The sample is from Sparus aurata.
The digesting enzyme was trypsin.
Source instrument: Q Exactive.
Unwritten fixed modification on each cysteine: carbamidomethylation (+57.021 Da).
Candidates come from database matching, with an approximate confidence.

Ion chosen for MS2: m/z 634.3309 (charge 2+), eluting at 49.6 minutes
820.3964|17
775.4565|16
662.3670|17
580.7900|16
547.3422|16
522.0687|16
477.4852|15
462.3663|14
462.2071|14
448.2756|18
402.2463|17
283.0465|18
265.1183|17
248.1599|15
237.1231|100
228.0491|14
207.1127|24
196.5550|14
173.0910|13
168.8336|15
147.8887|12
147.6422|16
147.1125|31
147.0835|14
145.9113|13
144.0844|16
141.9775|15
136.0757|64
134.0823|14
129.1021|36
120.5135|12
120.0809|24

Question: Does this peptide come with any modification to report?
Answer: The answer is no.

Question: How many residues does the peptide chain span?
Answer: Residue count: 11.

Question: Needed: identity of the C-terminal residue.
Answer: The residue is lysine (K).

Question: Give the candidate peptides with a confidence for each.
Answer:
* TYNNLDVTVTK, 0.99

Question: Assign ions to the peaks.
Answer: 237.1231 = a2; 136.0757 = imm Y; 129.1021 = y1-18; 147.1125 = y1; 448.2756 = y4; 265.1183 = b2; 662.3670 = y6; 775.4565 = y7; 547.3422 = y5; 248.1599 = y2

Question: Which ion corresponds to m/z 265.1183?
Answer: The annotation at m/z 265.1183 is b2, which stands for the first 2 residues (TY), charge 1+.

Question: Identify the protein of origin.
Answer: 5'-AMP-activated protein kinase subunit gamma-1 (PRKAG1, A0A671TI77), residues 252 to 262.